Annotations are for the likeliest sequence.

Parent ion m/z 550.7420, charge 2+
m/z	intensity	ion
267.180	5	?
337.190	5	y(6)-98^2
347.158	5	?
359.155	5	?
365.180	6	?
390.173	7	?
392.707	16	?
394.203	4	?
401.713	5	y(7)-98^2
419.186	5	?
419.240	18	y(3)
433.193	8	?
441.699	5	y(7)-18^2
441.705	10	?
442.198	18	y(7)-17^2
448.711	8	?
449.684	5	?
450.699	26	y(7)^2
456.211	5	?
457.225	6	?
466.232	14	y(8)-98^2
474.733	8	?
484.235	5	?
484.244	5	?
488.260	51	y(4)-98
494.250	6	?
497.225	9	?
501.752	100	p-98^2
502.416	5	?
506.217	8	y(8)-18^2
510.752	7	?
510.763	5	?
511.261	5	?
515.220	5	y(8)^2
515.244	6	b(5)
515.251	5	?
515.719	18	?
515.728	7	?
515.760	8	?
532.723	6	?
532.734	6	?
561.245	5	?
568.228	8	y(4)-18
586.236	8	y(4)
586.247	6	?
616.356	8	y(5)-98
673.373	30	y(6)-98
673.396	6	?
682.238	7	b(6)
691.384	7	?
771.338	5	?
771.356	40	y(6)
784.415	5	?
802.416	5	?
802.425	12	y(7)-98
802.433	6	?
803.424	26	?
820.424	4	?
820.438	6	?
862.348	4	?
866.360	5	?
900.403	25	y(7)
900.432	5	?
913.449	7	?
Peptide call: AEEGKS[+79.9663]PFR (0.99)
Chemical formula: C44H70N13O18P | Theoretical neutral mass: 1099.4699 Da | Mass error: -0.4 ppm | Bond coverage: 5 of 8 | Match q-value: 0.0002 | Observed mass: 1099.469 Da

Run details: Sampled organism(s): Homo sapiens. The sample: strain: HEK293T; material: cell lysate; extract: TiO2 phosphopeptide enrichment. Protein cleavage by trypsin.